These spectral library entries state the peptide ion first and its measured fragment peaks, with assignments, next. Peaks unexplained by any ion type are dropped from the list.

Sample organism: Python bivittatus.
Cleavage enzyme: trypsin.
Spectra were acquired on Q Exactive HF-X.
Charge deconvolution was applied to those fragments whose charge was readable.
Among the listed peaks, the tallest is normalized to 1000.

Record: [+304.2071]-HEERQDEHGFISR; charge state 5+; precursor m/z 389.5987
	[110.072,1000] <imm. H>
	[112.087,22] <imm. R-NH3>
	[120.081,543] <imm. F>
	[158.092,56] <y1-NH3>
	[175.119,186] <y1>
	[177.102,125] <internal GF-CO>
	[195.088,18] <internal HG>
	[205.097,30] <internal GF>
	[221.640,117] <b1 2+>
	[245.124,108] <y2-NH3>
	[249.098,38] <internal EH-H2O>
	[262.151,406] <y2>
	[267.109,30] <internal EH>
	[305.214,92] <whole tag>
	[324.130,19] <internal EHG>
	[357.224,37] <y3-H2O>
	[358.209,24] <y3-NH3>
	[375.235,424] <y3>
	[428.733,17] <b4 2+>
	[442.273,60] <b1>
	[522.304,138] <y4>
	[529.236,48] <internal ERQD>
	[571.316,57] <b2>
	[579.325,276] <y5>
	[716.383,80] <y6>
	[827.416,29] <y7-H2O>
	[845.426,24] <y7>
	[1081.529,20] <b6-H2O>
	[1082.519,24] <b6-NH3>
	[1099.545,439] <b6>
	[1200.593,226] <a7>
	[1210.572,48] <b7-H2O>
	[1228.587,672] <b7>
	[1337.651,636] <a8>
	[1365.646,199] <b8>
	[1373.655,22] <y11>
	[1394.670,17] <a9>
	[1422.668,175] <b9>
	[1484.686,30] <y12-H2O>
	[1502.697,92] <y12>
Certainty: firm, 99%

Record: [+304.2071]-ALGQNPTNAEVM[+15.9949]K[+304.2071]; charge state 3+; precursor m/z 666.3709
	[171.113,100] <internal LG>
	[181.097,91] <internal PT-H2O>
	[186.087,104] <internal GQ>
	[199.108,75] <internal PT>
	[201.087,65] <internal AE>
	[295.140,120] <internal NPT-H2O>
	[305.214,180] <whole tag>
	[313.151,127] <internal NPT>
	[315.130,53] <internal NAE>
	[348.256,53] <a1>
	[376.251,288] <b1>
	[384.188,102] <internal PTNA>
	[451.320,495] <y1>
	[489.336,309] <b2>
	[513.231,48] <internal PTNAE>
	[534.357,490] <y2-CH4SO>
	[546.357,222] <b3>
	[598.355,439] <y2>
	[633.426,269] <y3-CH4SO>
	[646.421,91] <a4>
	[674.416,484] <b4>
	[697.424,254] <y3>
	[760.464,110] <a5>
	[762.468,126] <y4-CH4SO>
	[771.432,82] <b5-NH3>
	[788.459,1000] <b5>
	[826.467,101] <y4>
	[833.506,84] <y5-CH4SO>
	[897.504,53] <y5>
	[947.548,64] <y6-CH4SO>
	[986.561,60] <b7>
	[1011.550,42] <y6>
	[1154.613,43] <b9-NH3>
	[1171.639,294] <b9>
Certainty: firm, 99%